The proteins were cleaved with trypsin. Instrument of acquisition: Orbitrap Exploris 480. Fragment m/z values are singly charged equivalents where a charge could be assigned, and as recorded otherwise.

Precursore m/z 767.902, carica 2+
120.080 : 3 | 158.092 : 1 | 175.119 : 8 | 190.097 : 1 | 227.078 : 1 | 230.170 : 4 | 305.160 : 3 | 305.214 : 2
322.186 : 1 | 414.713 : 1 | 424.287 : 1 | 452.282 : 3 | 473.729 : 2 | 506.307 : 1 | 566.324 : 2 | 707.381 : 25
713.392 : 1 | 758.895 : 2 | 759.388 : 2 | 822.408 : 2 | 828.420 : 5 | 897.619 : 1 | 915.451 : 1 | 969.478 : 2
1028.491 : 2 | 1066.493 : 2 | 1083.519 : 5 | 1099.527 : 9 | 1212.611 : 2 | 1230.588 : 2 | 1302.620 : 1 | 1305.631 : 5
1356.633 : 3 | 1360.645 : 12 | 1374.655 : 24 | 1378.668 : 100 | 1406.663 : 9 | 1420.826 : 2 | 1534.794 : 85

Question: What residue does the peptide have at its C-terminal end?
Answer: The residue is arginine (R).

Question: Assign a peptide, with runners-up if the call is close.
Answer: (+304.21)-FNFDSNALFR
Confidence: 99%

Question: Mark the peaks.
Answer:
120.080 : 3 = Imm-F | 158.092 : 1 = y1-NH3 | 175.119 : 8 = y1 | 190.097 : 1 = unassigned | 227.078 : 1 = unassigned | 230.170 : 4 = unassigned | 305.160 : 3 = y2-NH3 | 305.214 : 2 = intact tag
322.186 : 1 = y2 | 414.713 : 1 = unassigned | 424.287 : 1 = a1 | 452.282 : 3 = b1 | 473.729 : 2 = unassigned | 506.307 : 1 = y4 | 566.324 : 2 = b2 | 707.381 : 25 = y6
713.392 : 1 = b3 | 758.895 : 2 = prec-H2O++ | 759.388 : 2 = prec-NH3++ | 822.408 : 2 = y7 | 828.420 : 5 = b4 | 897.619 : 1 = unassigned | 915.451 : 1 = b5 | 969.478 : 2 = y8
1028.491 : 2 = unassigned | 1066.493 : 2 = y9-NH3 | 1083.519 : 5 = y9 | 1099.527 : 9 = unassigned | 1212.611 : 2 = unassigned | 1230.588 : 2 = unassigned | 1302.620 : 1 = unassigned | 1305.631 : 5 = unassigned
1356.633 : 3 = unassigned | 1360.645 : 12 = unassigned | 1374.655 : 24 = unassigned | 1378.668 : 100 = unassigned | 1406.663 : 9 = unassigned | 1420.826 : 2 = unassigned | 1534.794 : 85 = prec

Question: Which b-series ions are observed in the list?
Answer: b1, b2, b3, b4 and b5.

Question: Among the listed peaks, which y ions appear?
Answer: y1, y2, y4, y6, y7, y8 and y9.

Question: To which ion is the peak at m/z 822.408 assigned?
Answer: The peak at m/z 822.408 comes from y7, that is, the last 7 residues (DSNALFR), charge 1+.